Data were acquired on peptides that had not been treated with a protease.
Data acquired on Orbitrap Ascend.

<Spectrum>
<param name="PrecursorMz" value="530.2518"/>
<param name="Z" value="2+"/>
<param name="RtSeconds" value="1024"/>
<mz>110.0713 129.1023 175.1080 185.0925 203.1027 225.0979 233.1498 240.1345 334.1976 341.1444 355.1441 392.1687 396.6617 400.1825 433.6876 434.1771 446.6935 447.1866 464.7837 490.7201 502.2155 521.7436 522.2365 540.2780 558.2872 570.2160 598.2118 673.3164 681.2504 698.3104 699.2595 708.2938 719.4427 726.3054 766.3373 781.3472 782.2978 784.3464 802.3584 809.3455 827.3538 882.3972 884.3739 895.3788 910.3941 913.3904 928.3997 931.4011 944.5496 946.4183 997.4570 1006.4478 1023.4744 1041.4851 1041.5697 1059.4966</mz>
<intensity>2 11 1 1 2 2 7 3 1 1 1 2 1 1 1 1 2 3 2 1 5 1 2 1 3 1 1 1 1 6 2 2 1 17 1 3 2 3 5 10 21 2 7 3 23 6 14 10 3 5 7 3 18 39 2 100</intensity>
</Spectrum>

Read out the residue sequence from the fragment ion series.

Given a precursor m/z of 530.2518 and a charge of 2+, the neutral mass equals 1058.489 Da.

With water plus a proton (19.018) as the starting point, the y ladder from the C-terminus reads:
y2 233.1498: +214.1320 = a mass that would fit L/I + T
y3 334.1976: +101.0478 = T
y5 558.2872: +224.0896 = a mass that would fit H + S
y6 673.3164: +115.0292 = D
y7 802.3584: +129.0420 = E
y8 931.4011: +129.0427 = E
Whole peptide (MH+) minus the last y ion: 128.10 = K

b series from the N-terminal end, starting value H+ (1.007):
b? 502.2155: +501.2082 = residues left unassigned
b? 726.3054: +224.0899 = a mass that would fit H + S
b? 827.3538: +101.0484 = T
b? 928.3997: +101.0459 = T
Going from the last b ion to the whole peptide (MH+ minus water): 113.09 = L/I

Sequence with mass gaps: KEED[224.0899]TTL. Any L could be I.

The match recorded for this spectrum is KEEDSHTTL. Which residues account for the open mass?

Gap 224.0899 -> SH (224.091)
Peptide mass: 1058.488 Da (calculated).

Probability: 99%
Assigned peaks:
m/z 233.1498: y2
m/z 334.1976: y3
m/z 558.2872: y5
m/z 673.3164: y6
m/z 802.3584: y7
m/z 931.4011: y8
m/z 502.2155: b4
m/z 726.3054: b6
m/z 827.3538: b7
m/z 928.3997: b8
m/z 540.2780: y5-H2O
m/z 784.3464: y7-H2O
m/z 913.3904: y8-H2O
m/z 240.1345: b2-H2O
m/z 708.2938: b6-H2O
m/z 355.1441: b6-NH3++
m/z 809.3455: b7-H2O
m/z 910.3941: b8-H2O
m/z 698.3104: a6
m/z 521.7436: p-NH3++
m/z 1059.4966: p
m/z 110.0713: Imm-H